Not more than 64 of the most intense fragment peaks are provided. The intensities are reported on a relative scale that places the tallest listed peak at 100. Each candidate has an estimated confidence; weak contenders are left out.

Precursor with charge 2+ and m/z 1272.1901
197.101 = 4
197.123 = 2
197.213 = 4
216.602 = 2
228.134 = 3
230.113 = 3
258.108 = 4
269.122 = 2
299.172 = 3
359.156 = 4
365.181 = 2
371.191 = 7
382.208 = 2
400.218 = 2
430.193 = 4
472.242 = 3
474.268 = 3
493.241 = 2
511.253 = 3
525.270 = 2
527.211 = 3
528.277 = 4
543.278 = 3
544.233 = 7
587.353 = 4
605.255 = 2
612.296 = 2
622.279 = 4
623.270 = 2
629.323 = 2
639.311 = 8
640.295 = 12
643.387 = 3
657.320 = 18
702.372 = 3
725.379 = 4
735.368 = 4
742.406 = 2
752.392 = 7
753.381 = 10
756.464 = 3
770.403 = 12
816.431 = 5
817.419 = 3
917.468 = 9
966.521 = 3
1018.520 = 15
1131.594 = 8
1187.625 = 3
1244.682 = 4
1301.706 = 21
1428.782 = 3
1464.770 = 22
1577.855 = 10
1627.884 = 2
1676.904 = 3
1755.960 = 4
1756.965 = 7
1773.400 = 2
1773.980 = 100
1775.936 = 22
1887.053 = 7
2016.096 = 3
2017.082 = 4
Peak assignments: 474.268 [y4] | 587.353 [y5 +L] | 702.372 [y6 +D] | 816.431 [y7 +N] | 917.468 [y8 +T] | 1018.520 [y9 +T] | 1131.594 [y10 +L] | 1244.682 [y11 +L] | 1301.706 [y12 +G] | 1464.770 [y13 +Y] | 1577.855 [y14 +I] | 1676.904 [y15 +V] | 1773.980 [y16 +P] | 1887.053 [y17 +I] | 2016.096 [y18 +E] | 228.134 [b2 +LN] | 299.172 [b3 +A] | 400.218 [b4 +T] | 528.277 [b5 +Q] | 657.320 [b6 +E] | 770.403 [b7 +I] | 966.521 [b9 +PV] | 1755.960 [y16-H2O] | 1756.965 [y16-NH3] | 382.208 [b4-H2O] | 511.253 [b5-NH3] | 639.311 [b6-H2O] | 640.295 [b6-NH3] | 752.392 [b7-H2O] | 753.381 [b7-NH3] | 629.323 [a6] | 742.406 [a7] | 230.113 [TQ internal] | 258.108 [QE internal] | 359.156 [TQE internal] | 371.191 [QEI internal] | 430.193 [ATQE internal] | 472.242 [TQEI internal]
Putative IDs:
* LNATQEIPVIYGLLTTNDLQQAK - 99%
Theoretical neutral mass: 2542.3643 Da
Intensity explained: 78%
Cleavages seen: 18 of 22
Species: Segatella baroniae
Order not fixed by the main ion series: L1-N2, Q20-K23

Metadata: This one is from Segatella baroniae B14. Sample details: strain: B14; material: cells; medium: M2-B. Proteins were cut into peptides with trypsin. Acquisition details: instrument Q Exactive HF, fragmentation HCD.